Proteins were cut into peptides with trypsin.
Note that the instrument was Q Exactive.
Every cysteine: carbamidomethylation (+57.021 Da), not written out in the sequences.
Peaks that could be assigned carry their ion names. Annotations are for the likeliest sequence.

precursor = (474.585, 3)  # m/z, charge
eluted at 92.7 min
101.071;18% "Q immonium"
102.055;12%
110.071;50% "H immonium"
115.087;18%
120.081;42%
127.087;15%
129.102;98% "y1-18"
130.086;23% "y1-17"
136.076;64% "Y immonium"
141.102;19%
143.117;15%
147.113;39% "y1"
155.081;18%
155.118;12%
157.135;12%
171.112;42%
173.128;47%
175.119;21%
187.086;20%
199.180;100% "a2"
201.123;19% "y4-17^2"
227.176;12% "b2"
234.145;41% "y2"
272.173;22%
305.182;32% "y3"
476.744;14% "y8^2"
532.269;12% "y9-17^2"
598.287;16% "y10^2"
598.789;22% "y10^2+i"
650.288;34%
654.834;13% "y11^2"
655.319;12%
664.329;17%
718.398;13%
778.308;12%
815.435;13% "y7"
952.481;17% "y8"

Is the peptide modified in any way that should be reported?
No modifications to list.

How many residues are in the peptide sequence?
It contains 12 residues.

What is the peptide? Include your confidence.
LIDQHYYAIASK (near certain)

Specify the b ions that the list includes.
b2.

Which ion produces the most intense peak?
The identity of the m/z 199.180 peak is a2: the first 2 residues (LI), charge 1+, minus CO.

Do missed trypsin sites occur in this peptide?
No site was missed.